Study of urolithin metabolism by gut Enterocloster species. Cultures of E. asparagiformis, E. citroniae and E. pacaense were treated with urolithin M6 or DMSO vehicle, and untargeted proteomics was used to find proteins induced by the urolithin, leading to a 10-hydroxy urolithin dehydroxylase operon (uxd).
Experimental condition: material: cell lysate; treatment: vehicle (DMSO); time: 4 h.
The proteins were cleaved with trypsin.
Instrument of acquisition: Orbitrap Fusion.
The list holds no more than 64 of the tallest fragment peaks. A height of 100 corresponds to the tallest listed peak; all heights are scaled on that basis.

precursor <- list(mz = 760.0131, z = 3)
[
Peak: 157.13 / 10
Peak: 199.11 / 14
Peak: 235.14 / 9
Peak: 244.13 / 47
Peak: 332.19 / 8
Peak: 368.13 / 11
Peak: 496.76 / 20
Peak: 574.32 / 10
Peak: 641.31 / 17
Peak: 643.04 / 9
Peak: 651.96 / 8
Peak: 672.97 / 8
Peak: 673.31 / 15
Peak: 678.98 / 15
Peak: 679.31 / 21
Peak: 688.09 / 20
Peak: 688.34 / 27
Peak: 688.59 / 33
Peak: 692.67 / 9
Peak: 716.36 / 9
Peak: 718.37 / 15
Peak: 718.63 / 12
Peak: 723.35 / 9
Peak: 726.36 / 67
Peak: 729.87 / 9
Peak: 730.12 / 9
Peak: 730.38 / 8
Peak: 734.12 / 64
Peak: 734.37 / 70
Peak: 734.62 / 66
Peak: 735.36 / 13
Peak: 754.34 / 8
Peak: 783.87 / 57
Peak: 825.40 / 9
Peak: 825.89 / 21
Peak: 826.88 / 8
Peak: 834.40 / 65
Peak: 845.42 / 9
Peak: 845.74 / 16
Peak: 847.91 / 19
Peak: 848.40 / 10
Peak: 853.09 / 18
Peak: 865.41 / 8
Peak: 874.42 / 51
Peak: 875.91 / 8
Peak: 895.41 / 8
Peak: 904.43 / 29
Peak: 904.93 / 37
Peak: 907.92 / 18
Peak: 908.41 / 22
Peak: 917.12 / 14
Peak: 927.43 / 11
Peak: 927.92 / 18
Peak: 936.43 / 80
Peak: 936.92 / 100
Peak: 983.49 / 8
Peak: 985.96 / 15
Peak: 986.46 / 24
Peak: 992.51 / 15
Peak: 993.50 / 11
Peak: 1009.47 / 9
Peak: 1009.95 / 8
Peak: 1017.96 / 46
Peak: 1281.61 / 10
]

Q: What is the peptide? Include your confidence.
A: SGVYGM(+15.99)TN(+0.98)GISSDFRDIENAK
How sure: 99%

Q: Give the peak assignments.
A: {"y3 +NAK": 332.19, "y5 +IE": 574.32, "y8 +FRD": 992.51, "y8^2+": 496.76, "y11 +SSD": 1281.61, "y11^2+": 641.31, "y13^2+ +GI": 726.36, "y14^2+ +N(+0.98)": 783.87, "y15^2+ +T": 834.40, "y16^2+ +M(+15.99)": 907.92, "y17^2+ +G": 936.43, "y18^2+ +Y": 1017.96, "y18^3+": 678.98, "b3 +SGV": 244.13, "y15-H2O^2+": 825.40, "y16-CH4SO^2+": 875.91, "y17-CH4SO^2+": 904.43, "y17-H2O^2+": 927.43, "y17-NH3^2+": 927.92, "y18-CH4SO^2+": 985.96, "p-NH3^3+": 754.34, "int. YGM(+15.99)": 368.13, "y18^3+ isotope": 679.31, "y17-CH4SO^2+ isotope": 904.93, "y16^2+ isotope": 908.41, "y17^2+ isotope": 936.92, "y18-CH4SO^2+ isotope": 986.46}